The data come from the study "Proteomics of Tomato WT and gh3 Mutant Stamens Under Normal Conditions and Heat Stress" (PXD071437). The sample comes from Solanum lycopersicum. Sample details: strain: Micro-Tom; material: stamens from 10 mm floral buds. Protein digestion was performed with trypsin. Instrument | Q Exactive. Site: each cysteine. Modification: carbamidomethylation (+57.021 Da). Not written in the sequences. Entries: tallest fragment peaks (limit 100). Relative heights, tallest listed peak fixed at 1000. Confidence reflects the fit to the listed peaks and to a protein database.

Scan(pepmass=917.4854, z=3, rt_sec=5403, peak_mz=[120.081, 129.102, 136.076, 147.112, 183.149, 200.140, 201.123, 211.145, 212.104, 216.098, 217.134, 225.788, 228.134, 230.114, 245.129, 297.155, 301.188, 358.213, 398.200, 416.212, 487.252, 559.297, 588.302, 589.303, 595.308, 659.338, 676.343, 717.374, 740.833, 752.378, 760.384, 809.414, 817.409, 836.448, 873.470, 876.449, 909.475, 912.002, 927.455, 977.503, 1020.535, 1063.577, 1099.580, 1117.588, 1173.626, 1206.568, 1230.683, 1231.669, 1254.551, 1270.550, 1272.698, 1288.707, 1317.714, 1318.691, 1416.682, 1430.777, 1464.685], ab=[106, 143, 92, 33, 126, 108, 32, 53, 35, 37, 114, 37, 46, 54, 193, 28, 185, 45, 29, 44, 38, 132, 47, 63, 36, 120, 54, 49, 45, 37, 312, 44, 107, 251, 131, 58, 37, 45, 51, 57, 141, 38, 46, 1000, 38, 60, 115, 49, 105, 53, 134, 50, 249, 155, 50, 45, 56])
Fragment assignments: 120.08 is F immonium, 129.10 is y1-H2O, 147.11 is y1, 183.15 is internal LP-CO, 200.14 is b2, 201.12 is internal LS, 211.15 is internal LP, 212.10 is internal TQ-H2O, 216.10 is internal TN, 217.13 is internal PF-CO, 228.13 is internal NI, 230.11 is internal TQ, 245.13 is internal PF, 301.19 is y3, 358.21 is internal LPF, 398.20 is y4-H2O, 416.21 is y4, 487.25 is y5, 559.30 is y11++, 588.30 is y6, 589.30 is b5, 659.34 is y7, 676.34 is b6, 717.37 is b13++, 752.38 is b14-NH3++, 760.38 is y8, 873.47 is y9, 876.45 is b8, 977.50 is b9, 1020.54 is y10, 1099.58 is y11-H2O, 1117.59 is y11, 1230.68 is y12, 1317.71 is y13, 1416.68 is b13-NH3, 1430.78 is y14
Sequence: AKM(ox)ELSSLTQTNISLPFITATADGPK [confident, 99%]
Mods: oxidation on M3
Molecular formula: C120H200N30O41S
Protein match: phosphoribosylamine--glycine ligase (A0A3Q7EQ38)
Protein positions: 889-914
Residues the ladder does not order: A1-K2, M3-L5, S7-L8, Q10-N12, G24-P25